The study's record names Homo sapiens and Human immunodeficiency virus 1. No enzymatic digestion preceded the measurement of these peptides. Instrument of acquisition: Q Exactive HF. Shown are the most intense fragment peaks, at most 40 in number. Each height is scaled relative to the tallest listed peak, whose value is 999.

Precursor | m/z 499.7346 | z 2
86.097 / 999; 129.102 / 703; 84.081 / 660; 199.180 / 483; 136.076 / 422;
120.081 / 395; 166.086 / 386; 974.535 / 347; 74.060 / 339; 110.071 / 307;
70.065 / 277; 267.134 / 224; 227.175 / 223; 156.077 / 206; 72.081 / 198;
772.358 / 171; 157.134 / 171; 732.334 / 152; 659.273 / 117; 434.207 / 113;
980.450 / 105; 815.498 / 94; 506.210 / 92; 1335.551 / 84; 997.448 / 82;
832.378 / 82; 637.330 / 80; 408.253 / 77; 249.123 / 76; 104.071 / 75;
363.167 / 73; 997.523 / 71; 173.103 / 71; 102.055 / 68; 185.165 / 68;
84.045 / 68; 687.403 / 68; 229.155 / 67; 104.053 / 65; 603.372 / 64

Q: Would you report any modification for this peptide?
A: Yes. Modification entry: oxidation on M1.

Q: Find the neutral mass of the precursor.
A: Applying (m/z − 1.00728) × 2 yields 997.455 Da.

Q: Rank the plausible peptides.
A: M[Oxidation]SKAPSNTF (prob. 99%)

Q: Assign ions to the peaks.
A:
mz,ion
70.065,Imm-P
74.060,Imm-T
84.081,Imm-K-NH3
104.053,Imm-M
120.081,Imm-F
166.086,y1
249.123,y2-H2O
267.134,y2
363.167,b3
434.207,b4
732.334,b7